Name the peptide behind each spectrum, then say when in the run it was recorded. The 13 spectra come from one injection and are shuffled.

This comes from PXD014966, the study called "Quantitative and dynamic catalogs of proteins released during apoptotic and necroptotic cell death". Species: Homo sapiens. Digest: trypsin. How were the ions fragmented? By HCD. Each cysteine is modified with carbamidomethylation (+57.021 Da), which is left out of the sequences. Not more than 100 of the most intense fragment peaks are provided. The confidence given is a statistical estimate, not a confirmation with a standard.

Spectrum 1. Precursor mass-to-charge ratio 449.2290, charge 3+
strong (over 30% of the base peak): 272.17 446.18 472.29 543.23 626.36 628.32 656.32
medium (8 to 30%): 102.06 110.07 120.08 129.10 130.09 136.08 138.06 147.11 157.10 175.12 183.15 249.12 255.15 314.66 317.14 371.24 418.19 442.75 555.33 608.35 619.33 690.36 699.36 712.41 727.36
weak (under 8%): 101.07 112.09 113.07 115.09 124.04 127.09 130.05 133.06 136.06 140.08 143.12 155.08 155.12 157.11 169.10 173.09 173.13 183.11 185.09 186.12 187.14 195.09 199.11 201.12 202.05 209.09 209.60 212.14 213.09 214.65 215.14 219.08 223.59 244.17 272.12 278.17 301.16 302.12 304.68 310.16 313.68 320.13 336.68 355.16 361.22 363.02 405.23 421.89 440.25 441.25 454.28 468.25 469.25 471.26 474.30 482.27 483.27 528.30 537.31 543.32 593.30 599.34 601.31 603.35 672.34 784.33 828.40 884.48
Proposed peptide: RCEPIAM(+15.99)TVPR [99%]
Fragment ions: imm E (102.06), imm R-NH3 (112.09), y(1)-H2O+ (157.11), int. TV-CO (173.13), y(1)+ (175.12), int. TV-H2O (183.11), y(3)++ (186.12), int. TV (201.12), int. AM(+15.99) (219.08), b(3)++ (223.59), y(2)-NH3+ (255.15), b(4)++ (272.12), y(2)+ (272.17), y(5)-CH4SO++ (278.17), y(5)-H2O++ (301.16), y(5)++ (310.16), b(2)+ (317.14), y(6)-H2O++ (336.68), y(3)+ (371.24), a(3)+ (418.19), b(3)+ (446.18), y(4)-H2O+ (454.28), y(4)+ (472.29), b(4)+ (543.23), y(5)-CH4SO+ (555.33), y(5)-H2O+ (601.31), y(5)+ (619.33), y(6)-CH4SO+ (626.36), a(5)+ (628.32), b(5)+ (656.32), y(6)-H2O+ (672.34), y(6)+ (690.36), a(6)+ (699.36), b(6)+ (727.36)
Retention time: 33.7 min

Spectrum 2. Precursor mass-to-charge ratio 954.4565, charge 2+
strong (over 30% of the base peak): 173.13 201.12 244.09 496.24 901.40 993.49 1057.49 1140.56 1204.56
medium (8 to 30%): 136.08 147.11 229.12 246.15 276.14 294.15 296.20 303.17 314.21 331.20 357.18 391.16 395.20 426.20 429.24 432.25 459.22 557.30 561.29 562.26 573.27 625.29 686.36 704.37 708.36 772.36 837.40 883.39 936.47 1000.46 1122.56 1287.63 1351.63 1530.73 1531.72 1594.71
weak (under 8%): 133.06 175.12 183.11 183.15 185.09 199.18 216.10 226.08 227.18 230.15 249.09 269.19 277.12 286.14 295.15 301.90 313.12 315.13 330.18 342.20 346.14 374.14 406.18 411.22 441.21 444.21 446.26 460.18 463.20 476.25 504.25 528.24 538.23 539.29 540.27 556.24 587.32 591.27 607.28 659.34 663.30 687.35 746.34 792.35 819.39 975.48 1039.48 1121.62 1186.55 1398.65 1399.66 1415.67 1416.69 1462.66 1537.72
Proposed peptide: SLIDQFFGVEFETTM(+15.99)K [99%]
Fragment ions: y(1)+ (147.11), a(2)+ (173.13), b(2)-H2O+ (183.11), int. LI-CO (199.18), b(2)+ (201.12), int. DQ-CO (216.10), int. LI (227.18), int. ID (229.12), y(2)-CH4SO+ (230.15), int. DQ (244.09), int. TM(+15.99) (249.09), y(2)-H2O+ (276.14), y(2)-NH3+ (277.12), int. GVE (286.14), y(2)+ (294.15), int. FF (295.15), b(3)-H2O+ (296.20), b(3)+ (314.21), y(3)-CH4SO+ (331.20), int. LID (342.20), int. IDQ (357.18), int. DQF (391.16), y(3)+ (395.20), b(4)-H2O+ (411.22), b(4)+ (429.24), y(4)-CH4SO+ (432.25), y(4)+ (496.24), int. IDQF (504.25), int. DQFF (538.23), b(5)-H2O+ (539.29), b(5)-NH3+ (540.27), b(5)+ (557.30), y(5)-CH4SO+ (561.29), y(5)-H2O+ (607.28), y(5)+ (625.29), b(6)-H2O+ (686.36), b(6)+ (704.37), y(6)-CH4SO+ (708.36), y(6)+ (772.36), y(7)-CH4SO+ (837.40), y(7)-H2O+ (883.39), y(7)+ (901.40), y(8)-CH4SO+ (936.47), y(9)-CH4SO+ (993.49), y(8)+ (1000.46), y(9)-H2O+ (1039.48), y(9)+ (1057.49), y(10)-CH4SO+ (1140.56), y(10)-H2O+ (1186.55), y(10)+ (1204.56), y(11)-CH4SO+ (1287.63), y(11)+ (1351.63), y(12)-NH3+ (1462.66), y(13)+ (1594.71)
Retention time: 97.6 min

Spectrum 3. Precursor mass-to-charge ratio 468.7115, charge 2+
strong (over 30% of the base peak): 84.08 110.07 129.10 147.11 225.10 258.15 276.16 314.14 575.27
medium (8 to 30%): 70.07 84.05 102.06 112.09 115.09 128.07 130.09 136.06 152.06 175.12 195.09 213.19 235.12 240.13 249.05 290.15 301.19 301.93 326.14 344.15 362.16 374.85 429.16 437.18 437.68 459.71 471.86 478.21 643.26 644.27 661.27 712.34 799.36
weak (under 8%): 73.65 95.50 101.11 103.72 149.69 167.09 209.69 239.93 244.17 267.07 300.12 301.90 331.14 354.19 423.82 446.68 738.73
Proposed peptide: HSHPSDEK [99%]
Fragment ions: imm P (70.07), imm E-H2O (84.05), imm K-NH3 (84.08), imm K (101.11), imm E (102.06), imm H (110.07), y(1)-H2O+ (129.10), y(1)-NH3+ (130.09), y(1)+ (147.11), b(2)+ (225.10), int. HP (235.12), y(2)-H2O+ (258.15), y(2)+ (276.16), int. PSD (300.12), b(6)++ (331.14), b(3)-H2O+ (344.15), b(3)+ (362.16), int. PSDE (429.16), int. HPSD (437.18), parent-H2O++ (459.71), y(4)+ (478.21), y(5)+ (575.27), b(6)-H2O+ (643.26), b(6)+ (661.27), y(6)+ (712.34), y(7)+ (799.36)
Retention time: 0.9 min

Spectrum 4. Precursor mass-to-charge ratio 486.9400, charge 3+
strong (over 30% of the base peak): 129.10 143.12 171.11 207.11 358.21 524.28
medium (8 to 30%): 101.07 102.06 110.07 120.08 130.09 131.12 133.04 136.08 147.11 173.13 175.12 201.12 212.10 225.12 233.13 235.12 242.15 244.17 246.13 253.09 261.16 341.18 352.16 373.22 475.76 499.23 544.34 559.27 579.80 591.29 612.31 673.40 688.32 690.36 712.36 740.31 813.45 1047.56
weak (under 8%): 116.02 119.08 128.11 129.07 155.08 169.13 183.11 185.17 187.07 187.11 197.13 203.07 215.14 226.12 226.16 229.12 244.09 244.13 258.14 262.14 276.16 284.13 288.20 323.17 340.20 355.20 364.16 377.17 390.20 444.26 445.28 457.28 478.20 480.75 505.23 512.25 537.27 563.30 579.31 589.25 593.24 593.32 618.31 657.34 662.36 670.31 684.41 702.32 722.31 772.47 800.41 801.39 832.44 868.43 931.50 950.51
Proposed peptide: AVLQPHENIVPNK [99%]
Fragment ions: imm Q (101.07), imm E (102.06), imm H (110.07), y(1)-H2O+ (129.10), y(1)-NH3+ (130.09), a(2)+ (143.12), y(1)+ (147.11), b(2)+ (171.11), y(2)-NH3+ (244.13), y(2)+ (261.16), y(3)-H2O+ (340.20), y(3)-NH3+ (341.18), y(3)+ (358.21), int. PHE (364.16), y(4)+ (457.28), y(8)++ (475.76), int. PHEN (478.20), y(9)++ (524.28), y(10)-H2O++ (579.31), y(10)-NH3++ (579.80), int. PHENI (591.29), y(6)+ (684.41), int. PHENIV (690.36), y(7)+ (813.45), y(8)+ (950.51), y(9)+ (1047.56)
Retention time: 44.4 min

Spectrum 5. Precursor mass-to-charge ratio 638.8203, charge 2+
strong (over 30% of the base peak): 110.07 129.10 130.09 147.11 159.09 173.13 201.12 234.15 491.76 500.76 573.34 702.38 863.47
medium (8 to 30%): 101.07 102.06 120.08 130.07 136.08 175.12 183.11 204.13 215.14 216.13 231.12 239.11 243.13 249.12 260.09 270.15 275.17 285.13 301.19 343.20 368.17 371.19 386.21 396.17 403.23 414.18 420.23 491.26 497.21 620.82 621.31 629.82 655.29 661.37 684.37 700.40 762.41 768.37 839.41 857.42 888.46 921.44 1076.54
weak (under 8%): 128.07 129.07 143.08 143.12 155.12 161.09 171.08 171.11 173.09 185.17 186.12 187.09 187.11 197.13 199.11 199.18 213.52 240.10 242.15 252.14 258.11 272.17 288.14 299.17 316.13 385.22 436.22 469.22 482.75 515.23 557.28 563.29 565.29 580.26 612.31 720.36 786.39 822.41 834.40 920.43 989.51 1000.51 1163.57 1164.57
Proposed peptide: EFHTTGLAWSK [99%]
Fragment ions: a(1)+ (102.06), imm H (110.07), imm F (120.08), y(1)-H2O+ (129.10), y(1)-NH3+ (130.09), int. GL-CO (143.12), y(1)+ (147.11), imm W (159.09), int. GL (171.11), y(2)-H2O+ (216.13), y(2)+ (234.15), int. HT (239.11), int. GLA (242.15), a(2)+ (249.12), int. FH (285.13), int. TGLA (343.20), b(3)-H2O+ (396.17), b(3)+ (414.18), y(3)+ (420.23), y(4)+ (491.26), y(9)-H2O++ (491.76), b(4)-H2O+ (497.21), y(9)++ (500.76), b(4)+ (515.23), y(10)-H2O++ (565.29), parent-H2O++ (629.82), b(6)-H2O+ (655.29), y(6)+ (661.37), y(7)+ (762.41), b(7)-H2O+ (768.37), b(7)+ (786.39), b(8)-H2O+ (839.41), b(8)+ (857.42), y(8)+ (863.47), y(9)+ (1000.51)
Retention time: 52.9 min

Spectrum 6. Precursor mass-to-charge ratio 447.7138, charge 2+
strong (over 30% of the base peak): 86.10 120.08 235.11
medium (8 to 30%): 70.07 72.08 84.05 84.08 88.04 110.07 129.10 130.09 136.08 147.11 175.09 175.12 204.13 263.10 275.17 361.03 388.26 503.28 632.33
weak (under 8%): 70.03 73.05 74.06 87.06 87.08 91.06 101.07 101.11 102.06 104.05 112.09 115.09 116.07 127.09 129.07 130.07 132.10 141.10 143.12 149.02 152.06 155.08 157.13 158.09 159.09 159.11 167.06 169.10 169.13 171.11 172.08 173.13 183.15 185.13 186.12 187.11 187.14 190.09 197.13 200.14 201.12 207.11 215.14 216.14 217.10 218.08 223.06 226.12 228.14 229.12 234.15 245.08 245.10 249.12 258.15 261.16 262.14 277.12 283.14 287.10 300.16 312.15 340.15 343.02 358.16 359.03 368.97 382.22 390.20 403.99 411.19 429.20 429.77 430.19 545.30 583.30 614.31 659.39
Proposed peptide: DFEDLAGK [99%]
Fragment ions: imm E-H2O (84.05), imm K-NH3 (84.08), imm L/I (86.10), a(1)+ (88.04), int. AG-CO (101.07), imm K (101.11), imm E (102.06), imm F (120.08), int. AG (129.07), y(1)-H2O+ (129.10), y(1)-NH3+ (130.09), y(1)+ (147.11), int. LA-CO (157.13), int. LA (185.13), y(2)-H2O+ (186.12), y(2)-NH3+ (187.11), int. DL-CO (201.12), y(2)+ (204.13), int. DL (229.12), a(2)+ (235.11), int. ED (245.08), b(2)-H2O+ (245.10), int. FE-CO (249.12), y(3)-NH3+ (258.15), b(2)+ (263.10), y(3)+ (275.17), int. FE (277.12), int. DLA (300.16), int. EDL-H2O (340.15), int. EDL (358.16), y(4)+ (388.26), y(7)++ (390.20), int. EDLA (429.20), y(5)+ (503.28), y(6)-H2O+ (614.31), y(6)+ (632.33)
Retention time: 45.5 min

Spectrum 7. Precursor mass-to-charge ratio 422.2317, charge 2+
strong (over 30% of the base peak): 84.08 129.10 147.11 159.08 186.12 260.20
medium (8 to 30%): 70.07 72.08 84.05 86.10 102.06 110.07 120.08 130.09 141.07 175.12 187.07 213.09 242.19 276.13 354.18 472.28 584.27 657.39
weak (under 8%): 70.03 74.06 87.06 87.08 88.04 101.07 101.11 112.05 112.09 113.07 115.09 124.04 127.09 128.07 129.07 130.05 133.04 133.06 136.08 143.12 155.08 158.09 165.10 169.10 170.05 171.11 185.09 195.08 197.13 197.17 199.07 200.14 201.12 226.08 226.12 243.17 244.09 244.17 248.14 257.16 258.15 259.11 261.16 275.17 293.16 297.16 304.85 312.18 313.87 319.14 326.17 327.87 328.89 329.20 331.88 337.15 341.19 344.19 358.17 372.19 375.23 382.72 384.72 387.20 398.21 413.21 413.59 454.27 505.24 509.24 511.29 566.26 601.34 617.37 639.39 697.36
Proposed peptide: GEGKPDLK [99%]
Fragment ions: imm P (70.07), imm E-H2O (84.05), imm K-NH3 (84.08), imm L/I (86.10), imm D (88.04), imm K (101.11), imm E (102.06), y(1)-H2O+ (129.10), y(1)-NH3+ (130.09), y(1)+ (147.11), a(2)+ (159.08), int. PD-CO (185.09), int. GK (186.12), b(2)+ (187.07), int. PD (213.09), b(3)-H2O+ (226.08), b(5)-H2O++ (226.12), y(2)-H2O+ (242.19), y(2)-NH3+ (243.17), b(3)+ (244.09), y(2)+ (260.20), int. PDL (326.17), y(6)++ (329.20), int. KPD (341.19), b(4)-H2O+ (354.18), b(4)+ (372.19), y(3)+ (375.23), y(7)-H2O++ (384.72), int. GKPD (398.21), y(4)-H2O+ (454.27), y(4)+ (472.28), b(6)-H2O+ (566.26), b(6)+ (584.27), y(6)-H2O+ (639.39), y(6)+ (657.39), b(7)+ (697.36)
Retention time: 12.5 min

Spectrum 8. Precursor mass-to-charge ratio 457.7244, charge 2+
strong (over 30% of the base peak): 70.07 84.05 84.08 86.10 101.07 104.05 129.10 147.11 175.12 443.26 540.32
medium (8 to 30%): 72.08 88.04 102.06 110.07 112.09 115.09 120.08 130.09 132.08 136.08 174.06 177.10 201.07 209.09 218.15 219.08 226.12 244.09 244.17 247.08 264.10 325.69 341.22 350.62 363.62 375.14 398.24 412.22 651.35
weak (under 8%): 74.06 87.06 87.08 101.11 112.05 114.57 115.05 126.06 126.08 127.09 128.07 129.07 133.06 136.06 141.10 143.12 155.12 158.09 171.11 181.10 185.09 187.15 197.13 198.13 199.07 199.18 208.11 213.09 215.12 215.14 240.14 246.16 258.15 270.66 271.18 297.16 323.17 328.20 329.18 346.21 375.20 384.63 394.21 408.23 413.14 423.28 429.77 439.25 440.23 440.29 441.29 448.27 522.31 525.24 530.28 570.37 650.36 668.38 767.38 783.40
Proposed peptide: MDQPPQAK [99%]
Fragment ions: imm P (70.07), imm Q-NH3 (84.05), imm K-NH3 (84.08), imm D (88.04), imm Q (101.07), imm K (101.11), imm M (104.05), y(1)-H2O+ (129.10), y(1)-NH3+ (130.09), y(1)+ (147.11), y(2)+ (218.15), a(2)+ (219.08), b(2)+ (247.08), y(5)++ (270.66), int. PQA (297.16), int. QPP (323.17), y(3)-H2O+ (328.20), y(3)-NH3+ (329.18), y(3)+ (346.21), b(3)+ (375.14), int. PPQA (394.21), y(4)+ (443.26), y(5)+ (540.32), y(6)-NH3+ (651.35), y(6)+ (668.38), y(7)+ (783.40)
Retention time: 16.4 min

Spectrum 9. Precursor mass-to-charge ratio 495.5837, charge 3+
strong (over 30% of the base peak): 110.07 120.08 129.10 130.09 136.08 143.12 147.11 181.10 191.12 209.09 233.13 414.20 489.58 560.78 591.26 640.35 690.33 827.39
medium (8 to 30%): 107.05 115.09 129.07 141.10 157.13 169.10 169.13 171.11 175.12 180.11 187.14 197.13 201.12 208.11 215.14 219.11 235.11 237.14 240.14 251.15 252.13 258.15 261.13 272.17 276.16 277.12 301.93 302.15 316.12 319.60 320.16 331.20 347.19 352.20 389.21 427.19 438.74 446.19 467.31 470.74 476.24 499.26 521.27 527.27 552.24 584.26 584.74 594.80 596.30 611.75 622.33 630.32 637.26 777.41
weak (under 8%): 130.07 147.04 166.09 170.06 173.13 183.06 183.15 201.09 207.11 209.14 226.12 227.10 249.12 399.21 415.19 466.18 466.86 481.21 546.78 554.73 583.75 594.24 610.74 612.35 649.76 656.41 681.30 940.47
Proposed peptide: QPAFTIHVDEAEK [99%]
Fragment ions: imm H (110.07), imm F (120.08), y(1)-H2O+ (129.10), y(2)-NH3++ (130.07), y(1)-NH3+ (130.09), int. PA-CO (141.10), y(1)+ (147.11), int. PA (169.10), int. TI-CO (187.14), int. AF-CO (191.12), int. TI-H2O (197.13), int. EA (201.09), b(2)-H2O+ (208.11), b(2)-NH3+ (209.09), int. HV-CO (209.14), int. TI (215.14), int. AF (219.11), b(2)+ (226.12), int. HV (237.14), int. FT (249.12), int. IH (251.15), y(2)-H2O+ (258.15), y(2)+ (276.16), int. AFT-H2O (302.15), int. DEA (316.12), int. AFT (320.16), y(3)+ (347.19), int. TIH (352.20), b(7)-H2O++ (389.21), y(7)++ (414.20), b(8)-H2O++ (438.74), y(8)++ (470.74), y(4)+ (476.24), int. HVDE (481.21), parent-H2O+++ (489.58), y(9)++ (521.27), b(5)-H2O+ (527.27), b(10)-H2O++ (560.78), y(5)+ (591.26), y(10)++ (594.80), b(11)-H2O++ (596.30), y(11)++ (630.32), b(6)-H2O+ (640.35), y(6)+ (690.33), b(7)-H2O+ (777.41), y(7)+ (827.39), y(8)+ (940.47)
Retention time: 54.3 min

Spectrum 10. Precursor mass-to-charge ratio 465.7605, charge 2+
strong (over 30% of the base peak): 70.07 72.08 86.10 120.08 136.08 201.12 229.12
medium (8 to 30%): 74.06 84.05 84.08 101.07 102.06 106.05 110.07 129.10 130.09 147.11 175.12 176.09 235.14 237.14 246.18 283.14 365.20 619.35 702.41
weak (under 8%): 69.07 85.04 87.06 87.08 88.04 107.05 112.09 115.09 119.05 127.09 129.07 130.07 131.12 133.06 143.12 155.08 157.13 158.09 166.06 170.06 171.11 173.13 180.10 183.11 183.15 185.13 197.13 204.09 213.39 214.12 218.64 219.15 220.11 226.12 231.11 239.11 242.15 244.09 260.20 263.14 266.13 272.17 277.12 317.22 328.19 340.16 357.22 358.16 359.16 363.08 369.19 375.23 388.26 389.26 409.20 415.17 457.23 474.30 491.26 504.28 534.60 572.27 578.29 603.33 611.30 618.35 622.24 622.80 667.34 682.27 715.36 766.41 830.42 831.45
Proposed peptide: VEVEVEVK [99%]
Fragment ions: imm V (72.08), imm E-H2O (84.05), imm K-NH3 (84.08), imm E (102.06), y(1)-H2O+ (129.10), y(1)-NH3+ (130.09), y(1)+ (147.11), a(2)+ (201.12), b(2)+ (229.12), y(2)+ (246.18), b(3)+ (328.19), y(3)-H2O+ (357.22), int. EVE (358.16), y(3)+ (375.23), b(4)+ (457.23), y(4)+ (474.30), y(5)+ (603.33), y(6)+ (702.41), y(7)+ (831.45)
Retention time: 44.5 min

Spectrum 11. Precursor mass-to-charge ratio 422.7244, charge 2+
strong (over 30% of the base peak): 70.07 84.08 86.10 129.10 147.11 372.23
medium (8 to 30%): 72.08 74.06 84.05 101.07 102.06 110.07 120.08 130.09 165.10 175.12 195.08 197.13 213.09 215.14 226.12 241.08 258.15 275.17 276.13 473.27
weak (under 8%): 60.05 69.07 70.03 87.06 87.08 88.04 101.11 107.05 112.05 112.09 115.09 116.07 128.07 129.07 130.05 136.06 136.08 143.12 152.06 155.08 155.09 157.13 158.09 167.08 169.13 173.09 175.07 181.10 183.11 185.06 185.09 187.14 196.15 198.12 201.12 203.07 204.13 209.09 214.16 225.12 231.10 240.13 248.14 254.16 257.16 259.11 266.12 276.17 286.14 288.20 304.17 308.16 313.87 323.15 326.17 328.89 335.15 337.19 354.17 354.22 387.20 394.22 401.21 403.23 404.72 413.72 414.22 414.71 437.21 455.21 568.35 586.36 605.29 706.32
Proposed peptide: EELTPQK [99%]
Fragment ions: imm P (70.07), imm T (74.06), imm E-H2O (84.05), imm K-NH3 (84.08), imm L/I (86.10), imm Q (101.07), imm K (101.11), a(1)+ (102.06), y(1)-H2O+ (129.10), y(1)-NH3+ (130.09), y(1)+ (147.11), a(2)+ (231.10), b(2)-H2O+ (241.08), y(2)-H2O+ (257.16), y(2)-NH3+ (258.15), y(2)+ (275.17), b(3)-H2O+ (354.17), y(3)-H2O+ (354.22), y(3)+ (372.23), parent-H2O++ (413.72), parent-NH3++ (414.22), y(4)+ (473.27), y(5)-H2O+ (568.35), y(5)+ (586.36)
Retention time: 18.3 min

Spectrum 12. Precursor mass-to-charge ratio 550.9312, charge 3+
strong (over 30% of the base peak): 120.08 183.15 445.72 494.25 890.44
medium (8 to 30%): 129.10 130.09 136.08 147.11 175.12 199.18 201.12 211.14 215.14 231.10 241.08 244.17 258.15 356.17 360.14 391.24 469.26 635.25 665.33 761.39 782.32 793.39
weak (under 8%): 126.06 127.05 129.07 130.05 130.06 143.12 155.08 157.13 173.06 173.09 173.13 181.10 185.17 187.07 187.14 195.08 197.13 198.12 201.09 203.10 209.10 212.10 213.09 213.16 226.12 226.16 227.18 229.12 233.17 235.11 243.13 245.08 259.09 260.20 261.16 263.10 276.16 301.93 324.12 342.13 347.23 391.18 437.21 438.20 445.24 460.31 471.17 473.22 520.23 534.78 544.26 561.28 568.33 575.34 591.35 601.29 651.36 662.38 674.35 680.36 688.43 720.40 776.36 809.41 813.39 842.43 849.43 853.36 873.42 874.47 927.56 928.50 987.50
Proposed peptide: TEEIAEEEETVFPK [99%]
Fragment ions: imm F (120.08), y(1)-H2O+ (129.10), y(1)-NH3+ (130.09), y(1)+ (147.11), a(2)+ (203.10), b(2)-H2O+ (213.09), y(2)-H2O+ (226.16), b(2)+ (231.10), y(2)+ (244.17), b(3)-H2O+ (342.13), b(3)+ (360.14), y(3)+ (391.24), b(4)+ (473.22), b(5)+ (544.26), y(5)+ (591.35), y(6)+ (720.40), y(7)+ (849.43)
Retention time: 64.1 min

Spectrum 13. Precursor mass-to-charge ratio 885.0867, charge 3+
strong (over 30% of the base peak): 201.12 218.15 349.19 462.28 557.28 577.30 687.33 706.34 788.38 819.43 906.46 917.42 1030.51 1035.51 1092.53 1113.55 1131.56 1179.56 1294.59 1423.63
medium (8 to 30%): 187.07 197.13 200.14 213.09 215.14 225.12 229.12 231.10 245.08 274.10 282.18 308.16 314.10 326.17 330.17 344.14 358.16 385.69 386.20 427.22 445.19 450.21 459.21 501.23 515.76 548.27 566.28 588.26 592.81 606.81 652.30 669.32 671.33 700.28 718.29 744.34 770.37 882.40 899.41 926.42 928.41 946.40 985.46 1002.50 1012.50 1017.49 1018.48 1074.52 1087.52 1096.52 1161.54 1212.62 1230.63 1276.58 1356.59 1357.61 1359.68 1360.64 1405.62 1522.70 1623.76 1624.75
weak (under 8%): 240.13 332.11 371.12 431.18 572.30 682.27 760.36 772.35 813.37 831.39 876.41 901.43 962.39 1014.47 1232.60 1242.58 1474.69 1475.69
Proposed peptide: KQEDSVTELTVEDSGESLEDLMAK [99%]
Fragment ions: int. GE (187.07), int. LT-H2O (197.13), y(2)-H2O+ (200.14), y(2)-NH3+ (201.12), int. TE-H2O (213.09), int. LT (215.14), y(2)+ (218.15), int. VE (229.12), int. TE (231.10), b(2)-NH3+ (240.13), int. ED (245.08), int. SGE (274.10), int. EDS-H2O (314.10), int. VTE (330.17), int. EDS (332.11), y(3)+ (349.19), int. LED (358.16), b(7)-H2O++ (385.69), b(3)+ (386.20), b(8)-H2O++ (450.21), b(8)++ (459.21), y(4)+ (462.28), b(4)+ (501.23), b(9)++ (515.76), b(10)-H2O++ (557.28), b(10)++ (566.28), y(5)+ (577.30), b(5)+ (588.26), b(11)-H2O++ (606.81), b(6)-H2O+ (669.32), b(12)-H2O++ (671.33), b(6)+ (687.33), y(6)+ (706.34), b(7)-H2O+ (770.37), b(14)-H2O++ (772.35), b(7)+ (788.38), y(7)+ (819.43), b(8)-H2O+ (899.41), y(8)+ (906.46), b(8)+ (917.42), b(9)-H2O+ (1012.50), y(9)-H2O+ (1017.49), y(9)-NH3+ (1018.48), b(9)+ (1030.51), y(9)+ (1035.51), y(10)-H2O+ (1074.52), y(10)+ (1092.53), b(10)-H2O+ (1113.55), b(10)+ (1131.56), y(11)-H2O+ (1161.54), y(11)+ (1179.56), b(11)-H2O+ (1212.62), b(11)+ (1230.63), y(12)-H2O+ (1276.58), y(12)+ (1294.59), b(12)+ (1359.68), y(13)-H2O+ (1405.62), y(13)+ (1423.63), b(13)+ (1474.69), b(13)+ 13C (1475.69), y(14)+ (1522.70)
Retention time: 86.3 min